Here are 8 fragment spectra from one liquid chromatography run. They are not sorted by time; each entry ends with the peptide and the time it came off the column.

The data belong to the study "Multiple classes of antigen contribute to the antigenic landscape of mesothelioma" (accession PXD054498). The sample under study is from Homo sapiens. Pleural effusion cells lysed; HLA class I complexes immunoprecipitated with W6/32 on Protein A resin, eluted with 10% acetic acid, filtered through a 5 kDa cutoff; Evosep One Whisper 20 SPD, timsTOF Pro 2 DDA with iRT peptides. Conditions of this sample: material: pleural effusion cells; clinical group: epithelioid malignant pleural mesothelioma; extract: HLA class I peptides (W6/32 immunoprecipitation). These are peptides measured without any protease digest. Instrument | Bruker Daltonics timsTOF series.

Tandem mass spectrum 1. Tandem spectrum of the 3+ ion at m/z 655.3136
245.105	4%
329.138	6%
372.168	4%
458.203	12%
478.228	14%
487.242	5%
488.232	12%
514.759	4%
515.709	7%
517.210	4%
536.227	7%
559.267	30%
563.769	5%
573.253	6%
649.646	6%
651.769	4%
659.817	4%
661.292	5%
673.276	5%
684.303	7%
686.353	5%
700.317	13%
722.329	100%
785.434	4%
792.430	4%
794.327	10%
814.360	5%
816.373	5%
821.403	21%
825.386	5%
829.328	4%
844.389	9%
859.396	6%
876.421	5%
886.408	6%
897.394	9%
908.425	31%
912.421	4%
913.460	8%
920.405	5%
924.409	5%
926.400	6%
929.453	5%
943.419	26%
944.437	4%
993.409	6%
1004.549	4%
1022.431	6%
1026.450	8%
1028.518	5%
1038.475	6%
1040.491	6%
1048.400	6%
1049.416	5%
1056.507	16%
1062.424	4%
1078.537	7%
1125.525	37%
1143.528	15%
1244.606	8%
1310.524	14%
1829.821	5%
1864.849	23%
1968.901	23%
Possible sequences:
1) VNDEKNWGLSVYADKPE (confidence 99%)
Assigned peaks: y6 722.329; b10-H2O 1125.525; y8 908.425; y5 559.267; b8 943.419; y16 1864.849; y7 821.403; b9 1056.507; b10 1143.528; int. YADK 478.228; b6 700.317; y4 488.232; y10 1078.537; b9-H2O 1038.475; precursor-NH3+++ 649.646; b7 886.408; b3 329.138; b8-NH3 926.400; y16-NH3++ 924.409; b10-NH3++ 563.769; a9 1028.518; y2 245.105; b8 M+1 944.437
Elution time: 25.8 minutes

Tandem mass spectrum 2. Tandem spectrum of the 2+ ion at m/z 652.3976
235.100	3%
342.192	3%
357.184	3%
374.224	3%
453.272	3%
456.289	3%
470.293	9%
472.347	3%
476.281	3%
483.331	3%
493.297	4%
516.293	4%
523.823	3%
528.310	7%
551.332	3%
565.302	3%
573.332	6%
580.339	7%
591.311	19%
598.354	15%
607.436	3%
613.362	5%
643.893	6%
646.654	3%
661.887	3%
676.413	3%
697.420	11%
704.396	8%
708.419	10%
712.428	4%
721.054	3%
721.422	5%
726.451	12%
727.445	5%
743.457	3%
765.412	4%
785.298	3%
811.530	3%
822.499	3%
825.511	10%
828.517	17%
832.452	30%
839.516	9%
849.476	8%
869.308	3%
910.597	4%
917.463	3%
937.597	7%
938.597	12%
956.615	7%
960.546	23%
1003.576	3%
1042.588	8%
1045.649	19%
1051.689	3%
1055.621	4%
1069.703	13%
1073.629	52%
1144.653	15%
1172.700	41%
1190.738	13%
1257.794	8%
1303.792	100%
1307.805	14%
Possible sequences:
1) AYLKDLQKLVL (confidence 99%)
Assigned peaks: precursor 1303.792; b9 1073.629; b10 1172.700; b7 832.452; b8 960.546; a9 1045.649; b5 591.311; y7 828.517; y9 1069.703; y8-H2O 938.597; y8-NH3++ 470.293; b6 704.396; b9-H2O++ 528.310; y8 956.615; precursor-NH3++ 643.893; b9-H2O 1055.621; y4 472.347; b4 476.281; int. LQKL 483.331; y9-H2O 1051.689
Elution time: 44.3 minutes

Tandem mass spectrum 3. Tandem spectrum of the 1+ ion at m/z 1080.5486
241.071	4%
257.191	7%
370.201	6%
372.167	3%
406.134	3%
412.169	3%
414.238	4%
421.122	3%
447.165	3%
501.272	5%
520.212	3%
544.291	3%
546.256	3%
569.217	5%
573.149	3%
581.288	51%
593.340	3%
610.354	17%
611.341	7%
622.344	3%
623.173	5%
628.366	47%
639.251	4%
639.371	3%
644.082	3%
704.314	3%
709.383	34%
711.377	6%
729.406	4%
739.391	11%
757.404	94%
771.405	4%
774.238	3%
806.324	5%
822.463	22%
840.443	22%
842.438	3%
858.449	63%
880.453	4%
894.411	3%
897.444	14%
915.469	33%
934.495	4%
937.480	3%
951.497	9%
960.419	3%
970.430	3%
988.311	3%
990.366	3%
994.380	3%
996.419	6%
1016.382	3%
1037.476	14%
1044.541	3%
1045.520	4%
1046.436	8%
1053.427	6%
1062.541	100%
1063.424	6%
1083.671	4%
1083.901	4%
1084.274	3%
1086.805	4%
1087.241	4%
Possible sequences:
1) EEIKKETGF (confidence 99%)
Assigned peaks: precursor-H2O 1062.541; b6 757.404; b7 858.449; y5 581.288; b5 628.366; y6 709.383; b8 915.469; b7-H2O 840.443; y7 822.463; b5-H2O 610.354; b6-H2O 739.391; y8 951.497; b5-NH3 611.341; int. KK 257.191; a6 729.406
Elution time: 9.8 minutes

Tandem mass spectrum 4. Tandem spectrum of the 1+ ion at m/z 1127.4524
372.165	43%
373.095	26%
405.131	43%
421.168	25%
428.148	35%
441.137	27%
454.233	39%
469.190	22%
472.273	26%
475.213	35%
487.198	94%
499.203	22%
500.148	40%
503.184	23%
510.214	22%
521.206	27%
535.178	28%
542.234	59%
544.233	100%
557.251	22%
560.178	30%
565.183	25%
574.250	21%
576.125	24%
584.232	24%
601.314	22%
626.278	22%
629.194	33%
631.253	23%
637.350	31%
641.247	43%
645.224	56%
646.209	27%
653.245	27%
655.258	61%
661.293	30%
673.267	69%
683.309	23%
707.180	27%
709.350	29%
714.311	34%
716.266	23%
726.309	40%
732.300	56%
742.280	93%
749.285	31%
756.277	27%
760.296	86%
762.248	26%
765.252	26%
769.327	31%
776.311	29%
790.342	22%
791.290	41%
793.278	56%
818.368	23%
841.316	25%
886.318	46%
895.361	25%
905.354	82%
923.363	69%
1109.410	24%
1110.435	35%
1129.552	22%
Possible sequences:
1) LEEDGESYW (confidence 99%)
Assigned peaks: b5 544.233; b4 487.198; b7-H2O 742.280; b7 760.296; b8-H2O 905.354; b8 923.363; b6 673.267; b6-H2O 655.258; a7 732.300; y5 641.247; b3 372.165; precursor-NH3 1110.435; y6 756.277; a8 895.361; y4 584.232; precursor-H2O 1109.410; b4-H2O 469.190
Elution time: 28.4 minutes

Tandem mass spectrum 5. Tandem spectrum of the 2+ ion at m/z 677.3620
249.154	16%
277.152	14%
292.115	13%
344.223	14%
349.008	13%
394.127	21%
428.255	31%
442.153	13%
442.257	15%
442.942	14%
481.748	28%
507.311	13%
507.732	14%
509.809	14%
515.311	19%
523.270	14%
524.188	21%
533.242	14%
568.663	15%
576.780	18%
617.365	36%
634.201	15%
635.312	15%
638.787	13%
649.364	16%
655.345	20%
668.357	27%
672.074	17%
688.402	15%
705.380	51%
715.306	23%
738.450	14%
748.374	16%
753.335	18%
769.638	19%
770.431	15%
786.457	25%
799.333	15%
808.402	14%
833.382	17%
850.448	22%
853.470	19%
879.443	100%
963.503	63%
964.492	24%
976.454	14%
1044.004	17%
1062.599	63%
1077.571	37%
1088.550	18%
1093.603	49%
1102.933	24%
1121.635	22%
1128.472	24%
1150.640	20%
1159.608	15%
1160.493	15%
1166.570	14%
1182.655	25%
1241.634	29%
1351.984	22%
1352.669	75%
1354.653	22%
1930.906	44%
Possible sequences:
1) LYINMKSLVSW (confidence 99%)
Assigned peaks: b8 963.503; b9 1062.599; y9 1077.571; precursor-H2O++ 668.357; y8 964.492; b7 850.448; a2 249.154; b5 635.312; b2 277.152
Elution time: 53.8 minutes

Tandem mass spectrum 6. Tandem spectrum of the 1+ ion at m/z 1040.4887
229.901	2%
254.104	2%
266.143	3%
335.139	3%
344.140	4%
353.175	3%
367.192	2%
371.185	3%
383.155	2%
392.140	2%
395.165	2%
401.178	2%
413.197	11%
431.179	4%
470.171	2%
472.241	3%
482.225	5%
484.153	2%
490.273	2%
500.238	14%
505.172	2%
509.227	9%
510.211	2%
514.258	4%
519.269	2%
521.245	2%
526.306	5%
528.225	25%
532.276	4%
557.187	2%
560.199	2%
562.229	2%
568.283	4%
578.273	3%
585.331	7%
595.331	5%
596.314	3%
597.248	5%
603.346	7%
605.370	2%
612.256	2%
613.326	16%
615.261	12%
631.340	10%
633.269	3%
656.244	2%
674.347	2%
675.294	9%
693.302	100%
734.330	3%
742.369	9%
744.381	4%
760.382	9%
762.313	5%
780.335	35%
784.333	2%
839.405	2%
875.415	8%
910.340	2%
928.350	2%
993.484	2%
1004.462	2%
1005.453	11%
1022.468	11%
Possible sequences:
1) IFSPSVEDF (confidence 99%)
Assigned peaks: y6 693.302; y7 780.335; int. PSVED 528.225; b6-H2O 613.326; precursor-H2O 1022.468; int. PSVE 413.197; b6 631.340; y6-H2O 675.294; b7 760.382; b7-H2O 742.369; y4 509.227; b8 875.415; a6 603.346; y7-H2O 762.313; int. VED 344.140; b5-H2O 514.258; b5 532.276; int. SVED 431.179; int. SPSV 371.185; y3-H2O 392.140
Elution time: 42.9 minutes

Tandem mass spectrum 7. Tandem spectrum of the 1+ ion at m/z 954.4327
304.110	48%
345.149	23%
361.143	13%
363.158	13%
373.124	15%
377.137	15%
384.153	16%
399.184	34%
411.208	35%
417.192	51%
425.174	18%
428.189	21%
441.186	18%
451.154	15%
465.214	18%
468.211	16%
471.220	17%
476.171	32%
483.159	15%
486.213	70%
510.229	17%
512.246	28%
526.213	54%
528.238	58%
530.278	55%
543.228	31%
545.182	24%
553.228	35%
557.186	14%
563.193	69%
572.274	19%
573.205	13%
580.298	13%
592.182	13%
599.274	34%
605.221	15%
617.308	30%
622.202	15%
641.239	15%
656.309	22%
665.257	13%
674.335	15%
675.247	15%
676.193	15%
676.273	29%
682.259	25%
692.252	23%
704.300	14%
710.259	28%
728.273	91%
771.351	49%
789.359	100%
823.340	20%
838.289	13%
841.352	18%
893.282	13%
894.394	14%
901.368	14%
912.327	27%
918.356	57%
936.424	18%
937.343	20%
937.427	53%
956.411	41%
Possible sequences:
1) IISDTSGDF (confidence 99%)
Assigned peaks: b8 789.359; y7 728.273; b5 530.278; y5 526.213; precursor-NH3 937.427; int. ISDT 417.192; b8-H2O 771.351; int. SDT 304.110; b6 617.308; y7-H2O 710.259; y8-H2O 823.340; precursor-H2O 936.424; y8 841.352; b7 674.335; y6 641.239
Elution time: 22.1 minutes

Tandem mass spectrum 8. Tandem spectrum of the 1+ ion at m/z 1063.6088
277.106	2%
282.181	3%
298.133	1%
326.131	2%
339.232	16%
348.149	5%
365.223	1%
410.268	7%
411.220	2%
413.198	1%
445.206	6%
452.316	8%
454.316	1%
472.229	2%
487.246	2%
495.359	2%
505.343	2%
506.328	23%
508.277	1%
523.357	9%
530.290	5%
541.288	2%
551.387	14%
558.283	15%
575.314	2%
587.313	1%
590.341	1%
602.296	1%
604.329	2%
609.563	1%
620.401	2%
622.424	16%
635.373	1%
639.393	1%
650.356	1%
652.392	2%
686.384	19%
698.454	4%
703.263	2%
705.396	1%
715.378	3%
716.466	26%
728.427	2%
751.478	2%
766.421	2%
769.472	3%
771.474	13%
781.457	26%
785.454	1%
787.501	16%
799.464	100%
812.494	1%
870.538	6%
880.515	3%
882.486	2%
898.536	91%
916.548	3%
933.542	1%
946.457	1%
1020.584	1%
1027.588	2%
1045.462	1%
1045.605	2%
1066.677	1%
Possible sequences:
1) FEAPIKLVF (confidence 99%)
Assigned peaks: b7 799.464; b8 898.536; y6 716.466; b7-H2O 781.457; y4 506.328; b6 686.384; y7 787.501; int. PIK 339.232; b5 558.283; int. PIKLV 551.387; a7 771.474; int. PIKL 452.316; int. APIK 410.268; a8 870.538; b4 445.206; a5 530.290; b3 348.149; b8-H2O 880.515; y8 916.548; int. API 282.181; int. EAPI 411.220; precursor-H2O 1045.605; int. EAP 298.133
Elution time: 53.3 minutes